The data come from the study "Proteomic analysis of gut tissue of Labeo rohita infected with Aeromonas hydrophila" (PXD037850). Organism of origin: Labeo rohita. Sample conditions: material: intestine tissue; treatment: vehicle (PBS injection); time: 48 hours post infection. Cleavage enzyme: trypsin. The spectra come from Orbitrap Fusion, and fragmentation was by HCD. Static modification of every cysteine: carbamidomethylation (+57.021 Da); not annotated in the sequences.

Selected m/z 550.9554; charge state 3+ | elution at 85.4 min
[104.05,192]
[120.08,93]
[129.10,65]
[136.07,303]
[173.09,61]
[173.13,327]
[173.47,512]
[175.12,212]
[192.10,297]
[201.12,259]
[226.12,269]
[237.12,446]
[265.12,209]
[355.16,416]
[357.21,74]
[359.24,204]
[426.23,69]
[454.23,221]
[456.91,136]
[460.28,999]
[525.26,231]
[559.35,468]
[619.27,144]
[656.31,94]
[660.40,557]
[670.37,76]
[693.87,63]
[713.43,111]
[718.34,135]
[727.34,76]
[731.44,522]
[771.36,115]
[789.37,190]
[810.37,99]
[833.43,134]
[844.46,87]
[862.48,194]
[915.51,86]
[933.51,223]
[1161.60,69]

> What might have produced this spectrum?
YTPQEVAMATVTALR, 0.99

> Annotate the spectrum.
175.12 -> y1, 359.24 -> y3, 460.28 -> y4, 559.35 -> y5, 660.40 -> y6, 731.44 -> y7, 862.48 -> y8, 933.51 -> y9, 693.87 -> y13++, 265.12 -> b2, 619.27 -> b5, 718.34 -> b6, 789.37 -> b7, 713.43 -> y7-H2O, 357.21 -> y7-H2O++, 844.46 -> y8-H2O, 915.51 -> y9-H2O, 771.36 -> b7-H2O, 237.12 -> a2, 173.09 -> internal AT, 173.13 -> internal TV-CO, 201.12 -> internal TV, 226.12 -> internal PQ, 355.16 -> internal PQE, 454.23 -> internal PQEV, 525.26 -> internal PQEVA, 104.05 -> imm. M, 136.07 -> imm. Y

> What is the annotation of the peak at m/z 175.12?
mz=175.12; ion=y1; description=the last residue (R), charge 1+

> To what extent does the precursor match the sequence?
The calculated value is m/z 550.9555, and the resulting error is -0.2 ppm.

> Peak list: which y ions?
y1, y3, y4, y5, y6, y7, y8, y9 and y13.